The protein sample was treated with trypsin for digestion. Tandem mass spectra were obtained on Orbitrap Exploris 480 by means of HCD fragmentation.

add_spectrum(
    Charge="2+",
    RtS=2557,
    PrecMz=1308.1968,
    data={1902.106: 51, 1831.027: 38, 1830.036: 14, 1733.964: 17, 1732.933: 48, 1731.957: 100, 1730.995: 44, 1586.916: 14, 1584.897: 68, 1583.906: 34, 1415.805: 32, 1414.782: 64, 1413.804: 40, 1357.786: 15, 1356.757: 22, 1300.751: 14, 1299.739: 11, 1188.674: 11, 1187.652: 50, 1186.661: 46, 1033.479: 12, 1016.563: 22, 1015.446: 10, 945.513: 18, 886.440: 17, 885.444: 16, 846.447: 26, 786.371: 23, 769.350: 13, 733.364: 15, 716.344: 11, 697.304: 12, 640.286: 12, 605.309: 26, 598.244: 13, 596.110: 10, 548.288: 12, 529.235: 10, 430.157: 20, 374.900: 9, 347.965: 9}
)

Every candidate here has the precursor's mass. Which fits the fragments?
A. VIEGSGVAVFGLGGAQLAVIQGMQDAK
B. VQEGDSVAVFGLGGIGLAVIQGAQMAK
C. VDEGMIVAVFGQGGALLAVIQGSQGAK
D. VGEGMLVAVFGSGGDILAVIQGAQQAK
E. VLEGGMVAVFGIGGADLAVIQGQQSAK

The answer is B. Looking at matched b and y ions, we get 1 for A, 16 for B, 0 for C, 0 for D and 0 for E.

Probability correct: 0.99
Fragment ions:
1186.661 y12
1730.995 y18
1413.804 y15
1583.906 y17
846.447 y8
605.309 y6
786.371 b8
1356.757 y14
1016.563 y10
430.157 int QEGD
945.513 y9
886.440 b9 M+1
885.444 b9
733.364 y7
1830.036 y19
1300.751 y13 M+1
598.244 b6-H2O
769.350 b8-NH3
548.288 y5
697.304 b7-H2O
1299.739 y13
716.344 y7-NH3
529.235 b5